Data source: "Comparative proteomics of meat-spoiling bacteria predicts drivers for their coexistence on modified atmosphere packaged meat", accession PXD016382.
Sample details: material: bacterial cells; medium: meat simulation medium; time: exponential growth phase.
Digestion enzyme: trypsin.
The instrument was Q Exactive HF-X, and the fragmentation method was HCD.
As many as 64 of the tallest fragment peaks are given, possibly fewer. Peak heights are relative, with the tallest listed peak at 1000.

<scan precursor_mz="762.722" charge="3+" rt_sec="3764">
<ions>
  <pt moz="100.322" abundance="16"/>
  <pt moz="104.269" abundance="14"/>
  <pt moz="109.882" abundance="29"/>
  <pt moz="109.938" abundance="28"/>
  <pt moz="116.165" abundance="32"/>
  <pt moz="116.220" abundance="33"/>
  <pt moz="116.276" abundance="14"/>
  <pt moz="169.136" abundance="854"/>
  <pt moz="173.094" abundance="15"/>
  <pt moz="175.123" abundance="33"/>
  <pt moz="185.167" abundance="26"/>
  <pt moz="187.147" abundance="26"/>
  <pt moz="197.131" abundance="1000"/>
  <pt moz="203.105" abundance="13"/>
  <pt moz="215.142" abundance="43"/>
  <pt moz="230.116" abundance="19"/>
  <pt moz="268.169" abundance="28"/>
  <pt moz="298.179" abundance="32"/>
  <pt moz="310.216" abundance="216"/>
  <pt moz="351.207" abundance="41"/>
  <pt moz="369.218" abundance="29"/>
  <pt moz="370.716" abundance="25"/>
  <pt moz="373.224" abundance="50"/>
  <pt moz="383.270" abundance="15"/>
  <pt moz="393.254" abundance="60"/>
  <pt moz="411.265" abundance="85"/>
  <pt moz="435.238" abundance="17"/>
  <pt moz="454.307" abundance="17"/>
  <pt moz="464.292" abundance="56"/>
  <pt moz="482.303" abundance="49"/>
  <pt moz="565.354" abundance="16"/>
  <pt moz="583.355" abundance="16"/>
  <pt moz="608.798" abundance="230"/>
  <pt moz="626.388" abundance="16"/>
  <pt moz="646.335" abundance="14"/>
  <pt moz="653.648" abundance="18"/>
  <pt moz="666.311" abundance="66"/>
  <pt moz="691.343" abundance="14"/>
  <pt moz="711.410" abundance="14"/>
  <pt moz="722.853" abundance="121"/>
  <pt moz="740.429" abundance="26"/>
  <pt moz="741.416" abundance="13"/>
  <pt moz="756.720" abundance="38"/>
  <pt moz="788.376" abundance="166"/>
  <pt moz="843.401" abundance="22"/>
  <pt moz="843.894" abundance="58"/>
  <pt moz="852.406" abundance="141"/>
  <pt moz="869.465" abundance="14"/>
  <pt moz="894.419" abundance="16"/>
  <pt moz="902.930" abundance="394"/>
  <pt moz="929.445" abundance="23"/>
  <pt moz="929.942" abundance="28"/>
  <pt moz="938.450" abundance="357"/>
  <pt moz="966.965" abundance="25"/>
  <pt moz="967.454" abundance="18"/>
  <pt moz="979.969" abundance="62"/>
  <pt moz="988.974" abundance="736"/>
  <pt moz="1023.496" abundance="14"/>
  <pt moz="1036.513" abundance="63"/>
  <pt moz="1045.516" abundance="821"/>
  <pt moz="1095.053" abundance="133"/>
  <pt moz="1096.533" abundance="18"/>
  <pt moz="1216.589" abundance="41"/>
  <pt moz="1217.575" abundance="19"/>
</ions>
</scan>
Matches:
1. PVITATQMLDSMEENPRPTR - secure
Chemical formula: C95H160N28O33S2 | Bonds covered: 14 of 19 | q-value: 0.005 | Protein match: Pyruvate kinase (pyk, A0AB35G0F5) | Residues: 274-293 | Organism: Leuconostoc gelidum | Measured neutral mass: 2285.144 Da | Cleavage: one end was not made by the enzyme | Stretches of unproven order: S11-E13, N15-R17, P18-T19
Marked peaks: 169.14 = a2 | 173.09 = int TA | 175.12 = y1 | 187.15 = int IT-CO | 197.13 = b2 | 215.14 = int IT | 230.12 = int TQ | 310.22 = b3 | 370.72 = y6²⁺ | 373.22 = y3 | 383.27 = a4 | 393.25 = b4-H2O | 411.27 = b4 | 435.24 = y7²⁺ | 454.31 = a5 | 464.29 = b5-H2O | 482.30 = b5 | 583.36 = b6 | 608.80 = y10²⁺ | 666.31 = y11²⁺ | 711.41 = b7 | 722.85 = y12²⁺ | 740.43 = y6 | 756.72 = parent-H2O³⁺ | 788.38 = y13²⁺ | 843.40 = y14-H2O²⁺ | 843.89 = y14-NH3²⁺ | 852.41 = y14²⁺ | 869.47 = y7 | 894.42 = y15-NH3²⁺ | 902.93 = y15²⁺ | 929.45 = y16-H2O²⁺ | 929.94 = y16-NH3²⁺ | 938.45 = y16²⁺ | 979.97 = y17-H2O²⁺ | 988.97 = y17²⁺ | 1036.51 = y18-H2O²⁺ | 1045.52 = y18²⁺ | 1095.05 = y19²⁺ | 1216.59 = y10